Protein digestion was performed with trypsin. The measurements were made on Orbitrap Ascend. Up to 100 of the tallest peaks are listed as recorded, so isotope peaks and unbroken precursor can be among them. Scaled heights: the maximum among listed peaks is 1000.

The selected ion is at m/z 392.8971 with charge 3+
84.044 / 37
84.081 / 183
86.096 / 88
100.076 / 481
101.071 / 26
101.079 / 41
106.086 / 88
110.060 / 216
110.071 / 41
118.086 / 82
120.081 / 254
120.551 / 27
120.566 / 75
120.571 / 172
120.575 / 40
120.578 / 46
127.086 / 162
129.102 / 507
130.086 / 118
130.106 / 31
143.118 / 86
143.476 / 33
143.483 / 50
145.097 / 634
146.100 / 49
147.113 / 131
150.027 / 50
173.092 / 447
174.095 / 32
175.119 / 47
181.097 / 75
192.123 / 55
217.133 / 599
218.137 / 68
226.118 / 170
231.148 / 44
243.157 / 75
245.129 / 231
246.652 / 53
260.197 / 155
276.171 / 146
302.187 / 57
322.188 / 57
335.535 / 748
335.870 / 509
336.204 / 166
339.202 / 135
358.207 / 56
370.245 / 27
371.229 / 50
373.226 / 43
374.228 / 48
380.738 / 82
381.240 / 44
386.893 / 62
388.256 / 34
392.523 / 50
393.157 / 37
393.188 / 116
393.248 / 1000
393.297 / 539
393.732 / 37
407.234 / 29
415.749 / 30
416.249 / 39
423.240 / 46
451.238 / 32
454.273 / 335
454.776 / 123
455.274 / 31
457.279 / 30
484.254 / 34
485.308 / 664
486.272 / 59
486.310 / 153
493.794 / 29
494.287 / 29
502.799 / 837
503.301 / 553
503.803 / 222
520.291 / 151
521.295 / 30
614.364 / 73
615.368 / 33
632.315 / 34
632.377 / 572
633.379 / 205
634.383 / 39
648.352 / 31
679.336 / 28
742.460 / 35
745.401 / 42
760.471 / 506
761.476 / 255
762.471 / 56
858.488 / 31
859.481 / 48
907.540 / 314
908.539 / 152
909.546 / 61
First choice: ATPFKFPQLK
Conf.: near certain
Mods: none | Monoisotopic mass: 1175.6703 Da | Precursor error: -0.7 ppm | Intensity explained: 71% | Bonds covered: 8 of 9 | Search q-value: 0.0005 | Measured neutral mass: 1175.669 Da | Order not fixed by the main ion series: A1-T2
Identified fragments:
- 147.113: y1
- 260.197: y2
- 388.256: y3
- 485.308: y4
- 243.157: y4(2+)
- 632.377: y5
- 760.471: y6
- 380.738: y6(2+)
- 907.540: y7
- 454.273: y7(2+)
- 502.799: y8(2+)
- 335.535: y8(3+)
- 173.092: b2
- 129.102: y1-H2O
- 130.086: y1-NH3
- 370.245: y3-H2O
- 371.229: y3-NH3
- 494.287: y8-NH3(2+)
- 145.097: a2
- 386.893: prec-H2O(3+)
- 217.133: internal-PF-CO
- 226.118: internal-PQ
- 245.129: internal-PF
- 276.171: internal-FK
- 339.202: internal-PQL
- 373.226: internal-PFK
- 423.240: internal-FKF
- 486.272: internal-FPQL
- 520.291: internal-PFKF
- 745.401: internal-PFKFPQ
- 84.044: Q-NH3 immonium
- 84.081: K-NH3 immonium
- 86.096: L/I immonium
- 101.071: Q immonium
- 120.081: F immonium
- 130.106: y1-H2O M+1
- 146.100: a2 M+1
- 174.095: b2 M+1
- 218.137: internal-PF-CO M+1
- 335.870: y8(3+) M+1
- 336.204: y8(3+) M+2
- 381.240: y6(2+) M+1
- 454.776: y7(2+) M+1
- 455.274: y7(2+) M+2
- 486.310: y4 M+1
- 503.301: y8(2+) M+1
- 503.803: y8(2+) M+2
- 521.295: internal-PFKF M+1
- 633.379: y5 M+1
- 634.383: y5 M+2
- 761.476: y6 M+1
- 908.539: y7 M+1
- 909.546: y7 M+2